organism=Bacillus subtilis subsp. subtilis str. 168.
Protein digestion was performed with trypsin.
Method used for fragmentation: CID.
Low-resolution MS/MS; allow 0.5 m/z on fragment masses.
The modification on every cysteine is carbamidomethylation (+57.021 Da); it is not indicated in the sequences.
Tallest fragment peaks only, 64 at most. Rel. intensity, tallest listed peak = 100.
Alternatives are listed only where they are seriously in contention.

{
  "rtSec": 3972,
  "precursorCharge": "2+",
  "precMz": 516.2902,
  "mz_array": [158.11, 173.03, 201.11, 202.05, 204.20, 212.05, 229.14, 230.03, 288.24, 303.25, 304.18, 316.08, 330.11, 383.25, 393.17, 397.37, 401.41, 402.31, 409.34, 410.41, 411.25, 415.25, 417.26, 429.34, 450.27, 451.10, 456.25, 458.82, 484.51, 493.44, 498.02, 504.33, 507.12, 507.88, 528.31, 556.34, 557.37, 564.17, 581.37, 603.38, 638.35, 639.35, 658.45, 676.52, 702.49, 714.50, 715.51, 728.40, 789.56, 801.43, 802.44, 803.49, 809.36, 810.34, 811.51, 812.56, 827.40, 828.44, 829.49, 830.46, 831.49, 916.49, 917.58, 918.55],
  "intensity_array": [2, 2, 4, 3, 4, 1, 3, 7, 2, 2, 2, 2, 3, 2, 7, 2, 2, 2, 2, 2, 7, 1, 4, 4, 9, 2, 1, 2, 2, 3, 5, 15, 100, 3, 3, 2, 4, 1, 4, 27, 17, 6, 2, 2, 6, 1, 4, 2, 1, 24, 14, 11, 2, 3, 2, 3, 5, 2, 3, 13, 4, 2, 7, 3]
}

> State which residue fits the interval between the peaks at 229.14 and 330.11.
Gap of 100.97 observed, consistent with residue mass 101.05 for threonine (T).

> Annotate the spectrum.
a2 201.11
b2 229.14
y2 288.24
b3 330.11
b4-H2O 411.25
y3 417.26
b4 429.34
y4 504.33
p-H2O^2 507.12
b5 528.31
y5 603.38
y6 702.49
y7 803.49
a8 829.49

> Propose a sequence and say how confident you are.
IDTVVSELR
Confidence: 99%

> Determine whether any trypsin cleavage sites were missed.
Missed cleavages: none.

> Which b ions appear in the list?
b2, b3, b4 and b5.

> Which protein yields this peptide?
3-phosphoshikimate 1-carboxyvinyltransferase (aroA, P20691), residues 344 to 352.